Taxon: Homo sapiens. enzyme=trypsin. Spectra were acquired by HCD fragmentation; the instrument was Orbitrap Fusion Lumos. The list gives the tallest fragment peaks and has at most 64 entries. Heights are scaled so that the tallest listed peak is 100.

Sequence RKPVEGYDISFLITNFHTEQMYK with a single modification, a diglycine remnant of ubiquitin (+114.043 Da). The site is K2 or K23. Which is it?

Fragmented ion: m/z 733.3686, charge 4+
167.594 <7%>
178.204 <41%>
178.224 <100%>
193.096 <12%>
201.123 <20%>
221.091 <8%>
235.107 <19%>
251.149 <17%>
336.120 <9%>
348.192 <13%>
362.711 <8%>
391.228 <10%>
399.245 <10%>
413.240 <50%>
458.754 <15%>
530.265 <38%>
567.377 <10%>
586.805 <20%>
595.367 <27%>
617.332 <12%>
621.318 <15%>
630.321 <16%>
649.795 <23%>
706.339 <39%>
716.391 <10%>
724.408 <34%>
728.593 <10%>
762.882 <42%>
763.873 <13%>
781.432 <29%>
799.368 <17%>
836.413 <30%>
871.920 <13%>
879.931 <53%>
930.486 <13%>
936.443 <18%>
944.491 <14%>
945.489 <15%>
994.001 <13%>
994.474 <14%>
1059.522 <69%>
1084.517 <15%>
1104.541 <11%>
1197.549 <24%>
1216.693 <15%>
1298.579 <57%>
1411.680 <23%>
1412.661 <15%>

Site = K2; peptide = RK(+114.04)PVEGYDISFLITNFHTEQMYK. The site that agrees with y14^2 at 879.931, b8 at 1059.522 and y10 at 1298.579 is K2 and not K23.

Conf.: near certain, 99%
Fragment assignments:
m/z 1059.522: b8
m/z 1298.579: y10
m/z 879.931: y14^2
m/z 762.882: y12^2
m/z 706.339: y11^2
m/z 530.265: b8^2
m/z 724.408: b5
m/z 836.413: y13^2
m/z 781.432: b6
m/z 595.367: b4
m/z 1197.549: y9
m/z 1411.680: y11
m/z 649.795: y10^2
m/z 586.805: b9^2
m/z 201.123: internal IS
m/z 235.107: internal SF
m/z 936.443: y7
m/z 799.368: y6
m/z 630.321: b10^2
m/z 945.489: b7+i
m/z 621.318: b10-H2O^2
m/z 944.491: b7
m/z 348.192: internal ISF
m/z 994.001: y16^2
m/z 193.096: internal GY-CO
m/z 399.245: b2
m/z 567.377: a4
m/z 336.120: internal GYD
m/z 362.711: b5^2
m/z 221.091: internal GY